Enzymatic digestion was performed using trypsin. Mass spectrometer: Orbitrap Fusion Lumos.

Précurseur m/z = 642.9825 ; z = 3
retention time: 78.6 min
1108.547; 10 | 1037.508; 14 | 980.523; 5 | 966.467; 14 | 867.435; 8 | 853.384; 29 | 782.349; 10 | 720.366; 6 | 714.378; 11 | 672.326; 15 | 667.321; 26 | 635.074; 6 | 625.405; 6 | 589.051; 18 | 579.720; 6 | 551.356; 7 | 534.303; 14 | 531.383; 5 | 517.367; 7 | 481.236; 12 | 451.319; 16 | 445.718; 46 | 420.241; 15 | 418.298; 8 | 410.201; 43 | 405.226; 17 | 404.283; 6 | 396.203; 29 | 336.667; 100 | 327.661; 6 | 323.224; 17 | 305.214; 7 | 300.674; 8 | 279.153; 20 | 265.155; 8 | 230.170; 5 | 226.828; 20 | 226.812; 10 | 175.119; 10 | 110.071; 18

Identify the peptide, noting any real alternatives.
[+304.2071]-DHDFAAIADFDMVR, confident, 99%

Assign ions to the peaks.
imm. H = 110.071, y1 = 175.119, b2++ = 279.153, tag ion = 305.214, b3-H2O++ = 327.661, b3++ = 336.667, y3 = 405.226, b4++ = 410.201, b1 = 420.241, b5++ = 445.718, b6++ = 481.236, y5 = 667.321, b3 = 672.326, y6 = 782.349, y7 = 853.384, y8 = 966.467, y9 = 1037.508, y10 = 1108.547